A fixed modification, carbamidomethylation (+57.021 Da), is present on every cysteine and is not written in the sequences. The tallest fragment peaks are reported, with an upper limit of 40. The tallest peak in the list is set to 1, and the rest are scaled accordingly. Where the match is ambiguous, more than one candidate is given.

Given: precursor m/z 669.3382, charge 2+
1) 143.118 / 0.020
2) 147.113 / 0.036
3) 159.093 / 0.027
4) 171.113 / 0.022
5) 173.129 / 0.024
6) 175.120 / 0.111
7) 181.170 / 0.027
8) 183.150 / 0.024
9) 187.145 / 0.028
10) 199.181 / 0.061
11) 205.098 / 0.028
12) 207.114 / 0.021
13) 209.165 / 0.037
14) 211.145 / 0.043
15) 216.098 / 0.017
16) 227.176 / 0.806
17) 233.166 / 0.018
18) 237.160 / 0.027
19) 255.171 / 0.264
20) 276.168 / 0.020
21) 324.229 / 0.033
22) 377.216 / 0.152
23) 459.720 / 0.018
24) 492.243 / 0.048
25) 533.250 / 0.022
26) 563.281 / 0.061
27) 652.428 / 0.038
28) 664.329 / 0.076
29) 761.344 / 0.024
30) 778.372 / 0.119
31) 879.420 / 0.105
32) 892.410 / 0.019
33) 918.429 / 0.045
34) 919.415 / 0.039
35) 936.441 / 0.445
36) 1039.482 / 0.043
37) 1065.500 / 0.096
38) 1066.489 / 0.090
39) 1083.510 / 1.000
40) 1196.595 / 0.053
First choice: (fo)-IIFGTNTADTTR 80%
Assigned peaks: y1 = 175.120; int. FG = 205.098; int. TN = 216.098; a2 = 227.176; b2-H2O = 237.160; b2 = 255.171; y2 = 276.168; y3 = 377.216; y9-H2O 2+ = 459.720; y4 = 492.243; y10-H2O 2+ = 533.250; y5 = 563.281; y6 = 664.329; y7-NH3 = 761.344; y7 = 778.372; y8 = 879.420; y9-H2O = 918.429; y9-NH3 = 919.415; y9 = 936.441; y10-H2O = 1065.500; y10-NH3 = 1066.489; y10 = 1083.510; y11 = 1196.595

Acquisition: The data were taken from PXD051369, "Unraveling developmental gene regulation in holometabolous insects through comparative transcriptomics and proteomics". Derived from Bombyx mori. Experimental condition: material: whole animal; time: pupa, day 3 post-pupation; stage: pupa. The proteins were cleaved with trypsin. Mass spectrometer: Orbitrap Exploris 480. Fragmentation method: HCD.